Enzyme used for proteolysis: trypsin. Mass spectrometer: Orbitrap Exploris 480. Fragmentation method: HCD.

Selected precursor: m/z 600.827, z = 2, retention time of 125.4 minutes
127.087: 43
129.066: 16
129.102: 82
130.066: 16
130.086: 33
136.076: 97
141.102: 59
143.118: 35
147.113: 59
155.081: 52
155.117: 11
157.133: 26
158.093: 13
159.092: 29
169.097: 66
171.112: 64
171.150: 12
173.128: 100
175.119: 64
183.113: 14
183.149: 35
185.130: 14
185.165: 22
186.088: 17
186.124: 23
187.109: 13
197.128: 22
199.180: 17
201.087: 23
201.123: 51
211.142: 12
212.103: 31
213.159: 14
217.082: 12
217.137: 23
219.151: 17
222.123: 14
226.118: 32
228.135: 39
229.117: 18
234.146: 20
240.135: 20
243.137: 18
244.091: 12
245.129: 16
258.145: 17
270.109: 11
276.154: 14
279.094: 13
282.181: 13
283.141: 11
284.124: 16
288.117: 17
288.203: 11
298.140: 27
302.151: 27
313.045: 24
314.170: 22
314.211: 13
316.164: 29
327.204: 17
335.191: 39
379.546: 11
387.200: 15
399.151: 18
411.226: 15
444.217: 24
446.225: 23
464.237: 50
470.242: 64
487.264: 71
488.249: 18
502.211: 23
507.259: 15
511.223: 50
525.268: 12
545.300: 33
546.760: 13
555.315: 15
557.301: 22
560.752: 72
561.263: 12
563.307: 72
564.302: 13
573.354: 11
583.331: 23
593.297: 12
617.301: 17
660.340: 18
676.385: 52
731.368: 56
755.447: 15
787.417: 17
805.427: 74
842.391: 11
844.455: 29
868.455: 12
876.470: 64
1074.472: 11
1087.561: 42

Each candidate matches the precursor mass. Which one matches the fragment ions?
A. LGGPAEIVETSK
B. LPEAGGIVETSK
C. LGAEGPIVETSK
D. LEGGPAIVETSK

A - LGGPAEIVETSK. b and y ions matched in the spectrum: 13 for A, 10 for B, 9 for C and 9 for D.

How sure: 0.99
Peak labels: 129.102 y1-H2O, 130.086 y1-NH3, 143.118 a2, 147.113 y1, 171.112 b2, 212.103 internal GGP, 226.118 internal GPA, 228.135 b3, 234.146 y2, 283.141 internal GGPA, 298.140 internal PAE, 314.170 internal AEI, 335.191 y3, 411.226 internal PAEI, 446.225 y4-H2O, 464.237 y4, 487.264 y9++, 507.259 b6-H2O, 525.268 b6, 545.300 y5-H2O, 563.307 y5, 676.385 y6, 787.417 y7-H2O, 805.427 y7, 876.470 y8, 1087.561 y11